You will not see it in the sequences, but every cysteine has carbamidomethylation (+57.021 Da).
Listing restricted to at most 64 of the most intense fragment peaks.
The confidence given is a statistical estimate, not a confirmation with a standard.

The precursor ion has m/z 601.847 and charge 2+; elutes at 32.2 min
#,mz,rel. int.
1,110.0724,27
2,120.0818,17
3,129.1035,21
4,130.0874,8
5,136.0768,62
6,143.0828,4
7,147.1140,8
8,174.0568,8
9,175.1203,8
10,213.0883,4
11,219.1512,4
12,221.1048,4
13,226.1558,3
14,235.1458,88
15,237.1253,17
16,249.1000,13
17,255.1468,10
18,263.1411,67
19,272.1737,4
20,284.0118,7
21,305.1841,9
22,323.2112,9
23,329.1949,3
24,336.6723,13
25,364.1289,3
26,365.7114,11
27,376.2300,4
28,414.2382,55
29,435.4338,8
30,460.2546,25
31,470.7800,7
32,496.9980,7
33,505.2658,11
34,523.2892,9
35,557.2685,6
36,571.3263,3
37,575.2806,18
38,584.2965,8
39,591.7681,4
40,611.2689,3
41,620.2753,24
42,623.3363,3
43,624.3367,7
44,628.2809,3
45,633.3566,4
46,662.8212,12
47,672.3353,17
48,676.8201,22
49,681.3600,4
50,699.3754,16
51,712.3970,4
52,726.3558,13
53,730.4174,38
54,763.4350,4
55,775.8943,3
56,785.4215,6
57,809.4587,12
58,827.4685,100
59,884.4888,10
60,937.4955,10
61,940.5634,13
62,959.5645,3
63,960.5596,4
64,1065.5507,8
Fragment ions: y1-18 129.10 | y1-17 130.09 | immonium Y 136.08 | y1 147.11 | int. PK 226.16 | a2 235.15 | b2 263.14 | y3 305.18 | int. PPK 323.21 | y7^2 365.71 | b3 376.23 | y8^2 414.24 | y9^2 470.78 | y5 505.27 | int. PPKAE 523.29 | int. PPKAET 624.34 | y6 633.36 | y7 730.42 | y8-18 809.46 | y8 827.47
Peptide: VYLPPKAETGK (confidence 99%)
Formula: C56H91N13O16
Theoretical neutral mass: 1201.6707 Da
Intensity explained: 57%
Backbone bonds with an ion: 7 of 10
Protein: S-formylglutathione hydrolase (ESD, P10768)
Protein positions: 34-44
Measured neutral mass: 1201.679 Da

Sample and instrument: The sample was sourced from Homo sapiens. Tandem mass spectra were obtained by HCD.